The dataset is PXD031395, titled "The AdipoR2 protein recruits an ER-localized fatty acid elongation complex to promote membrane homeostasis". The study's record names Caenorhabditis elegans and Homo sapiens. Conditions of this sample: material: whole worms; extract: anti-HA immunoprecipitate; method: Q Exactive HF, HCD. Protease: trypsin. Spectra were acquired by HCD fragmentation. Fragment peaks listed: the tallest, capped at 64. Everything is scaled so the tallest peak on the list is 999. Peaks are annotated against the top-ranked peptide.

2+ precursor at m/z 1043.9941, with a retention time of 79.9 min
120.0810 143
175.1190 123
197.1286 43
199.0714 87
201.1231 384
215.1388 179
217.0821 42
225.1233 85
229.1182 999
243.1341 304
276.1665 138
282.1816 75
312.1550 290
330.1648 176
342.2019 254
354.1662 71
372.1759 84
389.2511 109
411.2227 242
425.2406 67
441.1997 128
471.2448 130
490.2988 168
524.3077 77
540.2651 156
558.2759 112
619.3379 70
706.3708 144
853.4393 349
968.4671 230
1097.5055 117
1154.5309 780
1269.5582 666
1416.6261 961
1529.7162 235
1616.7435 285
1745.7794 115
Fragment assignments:
229.1182 b2
1416.6261 y12
1154.5309 y10
1269.5582 y11
201.1231 a2
853.4393 y7
243.1341 internal EI
312.1550 internal IES-H2O
1616.7435 y14
342.2019 b3
1529.7162 y13
968.4671 y8
215.1388 internal TL
330.1648 internal IES
490.2988 y4
540.2651 b5-H2O
706.3708 y6
120.0810 F immonium
276.1665 y2
471.2448 b4
175.1190 y1
1097.5055 y9
1745.7794 y15
558.2759 b5
389.2511 y3
199.0714 internal ES-H2O
225.1233 internal EI-H2O
372.1759 internal EIE
354.1662 internal EIE-H2O
619.3379 y5
197.1286 internal TL-H2O
217.0821 internal ES
First choice: VEIESLFDGEDFSETLTR (0.99)
Modifications: none
Molecular formula: C91H139N21O35
Source protein: Heat shock 70 kDa protein C (hsp-3, P27420)
Protein positions: 312-329
Organism: Caenorhabditis elegans